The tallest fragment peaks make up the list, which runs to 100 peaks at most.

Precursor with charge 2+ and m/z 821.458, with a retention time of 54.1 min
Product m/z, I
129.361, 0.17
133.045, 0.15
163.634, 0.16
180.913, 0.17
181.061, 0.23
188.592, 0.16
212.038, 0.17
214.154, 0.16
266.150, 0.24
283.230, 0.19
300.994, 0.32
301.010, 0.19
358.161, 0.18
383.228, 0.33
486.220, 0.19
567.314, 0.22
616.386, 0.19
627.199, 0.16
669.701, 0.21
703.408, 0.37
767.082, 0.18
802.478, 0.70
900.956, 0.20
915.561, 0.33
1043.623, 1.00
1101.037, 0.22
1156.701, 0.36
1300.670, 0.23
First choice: IDEQIQLVQSK[+72.0211]LR
Confidence in the match: probable
Formula: C71H124N20O24
Calculated mass: 1640.9097 Da
Intensity explained: 42%
Bonds covered: 6 of 12
Precursor neutral mass: 1640.901 Da
Order not shown by the fragments: I1-E3, Q9-R13
Annotation:
* 703.41 = y5
* 802.48 = y6
* 915.56 = y7
* 1043.62 = y8
* 1156.70 = y9
* 358.16 = b3
* 486.22 = b4

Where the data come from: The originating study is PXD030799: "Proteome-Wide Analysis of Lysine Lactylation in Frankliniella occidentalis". Sample origin: Frankliniella sp. BIOUG14947-G11. The sample: material: whole insect; extract: anti-lactyllysine immunoaffinity enrichment. The sample was digested using trypsin. Instrument: Q Exactive HF; fragmentation: HCD.